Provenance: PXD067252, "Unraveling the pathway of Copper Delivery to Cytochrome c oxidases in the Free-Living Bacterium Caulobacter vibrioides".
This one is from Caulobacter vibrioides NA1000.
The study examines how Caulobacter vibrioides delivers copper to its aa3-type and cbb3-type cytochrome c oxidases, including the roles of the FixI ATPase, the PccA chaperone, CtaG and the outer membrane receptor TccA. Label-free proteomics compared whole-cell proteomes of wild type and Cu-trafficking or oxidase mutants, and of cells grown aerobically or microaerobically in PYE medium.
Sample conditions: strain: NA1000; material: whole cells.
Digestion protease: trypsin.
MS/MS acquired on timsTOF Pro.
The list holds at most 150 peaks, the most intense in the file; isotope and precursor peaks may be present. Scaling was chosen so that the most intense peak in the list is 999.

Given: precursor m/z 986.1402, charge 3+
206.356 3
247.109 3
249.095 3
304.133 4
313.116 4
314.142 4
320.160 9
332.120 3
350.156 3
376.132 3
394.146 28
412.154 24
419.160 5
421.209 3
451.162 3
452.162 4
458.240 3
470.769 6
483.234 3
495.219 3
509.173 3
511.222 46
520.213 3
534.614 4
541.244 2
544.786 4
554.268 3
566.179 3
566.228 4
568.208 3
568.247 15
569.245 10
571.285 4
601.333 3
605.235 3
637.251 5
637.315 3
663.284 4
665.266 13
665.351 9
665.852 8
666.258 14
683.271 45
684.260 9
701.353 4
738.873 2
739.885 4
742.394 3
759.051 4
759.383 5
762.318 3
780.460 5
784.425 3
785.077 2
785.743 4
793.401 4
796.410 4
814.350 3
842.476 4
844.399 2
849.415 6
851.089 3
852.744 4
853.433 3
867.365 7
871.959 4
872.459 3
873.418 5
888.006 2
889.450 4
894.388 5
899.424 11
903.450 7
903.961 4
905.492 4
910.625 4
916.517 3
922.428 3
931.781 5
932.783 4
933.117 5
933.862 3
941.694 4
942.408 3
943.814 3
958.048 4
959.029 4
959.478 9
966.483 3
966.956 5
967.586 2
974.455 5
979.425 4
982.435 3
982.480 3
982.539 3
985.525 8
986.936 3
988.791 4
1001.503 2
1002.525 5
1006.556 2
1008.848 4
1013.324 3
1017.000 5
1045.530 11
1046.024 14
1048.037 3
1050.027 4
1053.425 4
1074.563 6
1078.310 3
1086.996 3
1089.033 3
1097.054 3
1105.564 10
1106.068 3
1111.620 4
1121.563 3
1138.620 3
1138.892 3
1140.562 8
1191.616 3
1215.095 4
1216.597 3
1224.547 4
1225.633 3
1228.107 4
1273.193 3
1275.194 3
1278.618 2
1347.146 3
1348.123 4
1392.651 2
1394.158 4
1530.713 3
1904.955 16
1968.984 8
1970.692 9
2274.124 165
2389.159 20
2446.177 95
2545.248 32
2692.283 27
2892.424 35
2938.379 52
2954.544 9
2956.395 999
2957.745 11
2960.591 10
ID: YTM(ox)VGDPSGQVTNNFEIM(ox)RPGVGLADR
Probability correct: 90%
Chemical formula: C125H198N36O43S2; Bonds covered: 13 of 26; Protein: Alkyl hydroperoxide reductase C (CCNA_03012, A0A0H3CDP2); Location: 94-120; Organism: Caulobacter vibrioides; Measured neutral mass: 2955.399 Da
Peak assignments:
mz,ion
784.43,y8
470.77,y9++
665.35,y12++
903.45,y16++
1904.96,y17
1045.53,y19++
1089.03,y20++
2274.12,y21
2389.16,y22
2446.18,y23
2545.25,y24
2692.28,y25
931.78,y26+++
412.15,b3
511.22,b4
568.25,b5
683.27,b6
1087.00,b19++
247.11,b2-H2O
394.15,b3-H2O
665.27,b6-H2O
762.32,b7-H2O
2956.40,parent
304.13,M(ox)VG internal
419.16,M(ox)VGD internal
569.25,b5 isotope
665.85,y12++ isotope
1046.02,y19++ isotope